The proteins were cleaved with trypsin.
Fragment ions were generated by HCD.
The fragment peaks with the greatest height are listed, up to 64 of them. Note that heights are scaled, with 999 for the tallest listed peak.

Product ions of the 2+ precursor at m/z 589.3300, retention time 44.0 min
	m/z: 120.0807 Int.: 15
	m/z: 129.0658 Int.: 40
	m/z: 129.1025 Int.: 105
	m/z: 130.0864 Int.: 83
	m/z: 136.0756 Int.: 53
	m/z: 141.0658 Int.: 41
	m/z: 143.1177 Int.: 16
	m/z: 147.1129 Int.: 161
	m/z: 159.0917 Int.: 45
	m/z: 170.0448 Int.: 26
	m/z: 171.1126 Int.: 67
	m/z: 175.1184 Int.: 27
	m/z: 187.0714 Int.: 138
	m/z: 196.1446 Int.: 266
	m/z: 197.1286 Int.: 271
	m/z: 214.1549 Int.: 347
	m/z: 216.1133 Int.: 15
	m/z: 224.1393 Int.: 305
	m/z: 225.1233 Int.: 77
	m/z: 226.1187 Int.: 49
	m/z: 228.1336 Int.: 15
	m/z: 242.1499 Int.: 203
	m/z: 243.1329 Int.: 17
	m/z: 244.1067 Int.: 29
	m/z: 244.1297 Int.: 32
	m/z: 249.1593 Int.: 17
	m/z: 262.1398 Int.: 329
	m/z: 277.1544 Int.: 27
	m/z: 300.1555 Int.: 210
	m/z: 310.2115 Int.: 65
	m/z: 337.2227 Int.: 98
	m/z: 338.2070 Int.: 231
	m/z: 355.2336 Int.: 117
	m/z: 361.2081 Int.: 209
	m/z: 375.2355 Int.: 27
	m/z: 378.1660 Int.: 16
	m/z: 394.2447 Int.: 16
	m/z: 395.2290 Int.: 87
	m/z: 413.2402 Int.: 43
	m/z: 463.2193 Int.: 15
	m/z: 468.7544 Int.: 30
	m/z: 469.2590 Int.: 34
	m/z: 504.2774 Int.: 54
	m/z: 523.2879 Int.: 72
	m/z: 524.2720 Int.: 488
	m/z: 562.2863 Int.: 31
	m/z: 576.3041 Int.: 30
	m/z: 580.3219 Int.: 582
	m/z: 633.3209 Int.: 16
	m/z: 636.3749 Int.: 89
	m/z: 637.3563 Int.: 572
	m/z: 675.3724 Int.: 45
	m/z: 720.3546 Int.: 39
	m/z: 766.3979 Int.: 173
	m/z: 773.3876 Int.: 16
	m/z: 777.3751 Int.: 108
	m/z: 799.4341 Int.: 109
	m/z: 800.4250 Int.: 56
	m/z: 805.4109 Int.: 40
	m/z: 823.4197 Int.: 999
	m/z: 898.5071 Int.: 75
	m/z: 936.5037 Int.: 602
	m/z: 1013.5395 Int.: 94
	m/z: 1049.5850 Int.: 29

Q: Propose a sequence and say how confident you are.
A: QLLGELYVDK, very strong, 99%

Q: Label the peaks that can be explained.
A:
823.4197  y7
936.5037  y8
580.3219  p-H2O^2+
637.3563  y5
524.2720  y4
214.1549  a2
262.1398  y2
224.1393  b2-H2O
338.2070  b3-NH3
300.1555  int(LGE)
361.2081  y3
242.1499  b2
766.3979  y6
147.1129  y1
187.0714  int(GE)
355.2336  b3
799.4341  b7-H2O
129.1025  y1-H2O
337.2227  b3-H2O
1013.5395  b9-H2O
636.3749  b6-H2O
395.2290  b4-NH3
130.0864  y1-NH3
225.1233  b2-NH3
898.5071  b8-H2O
523.2879  b5-H2O
171.1126  int(LG)
800.4250  b7-NH3
136.0756  immonium Y
413.2402  int(LLGE)
805.4109  y7-H2O
469.2590  y8^2+ 13C
244.1297  y2-H2O
468.7544  y8^2+
1049.5850  y9
277.1544  int(LY)
243.1329  int(EL)
249.1593  int(LY-CO)
378.1660  int(YVD)
143.1177  int(LG-CO)
394.2447  b4-H2O
463.2193  int(GELY)

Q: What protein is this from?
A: Outer dynein arm-docking complex subunit 4 (ODAD4, Q96NG3), residues 189 to 198.

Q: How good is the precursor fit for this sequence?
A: Using the theoretical m/z of 589.3268, one obtains an error of +5.4 ppm.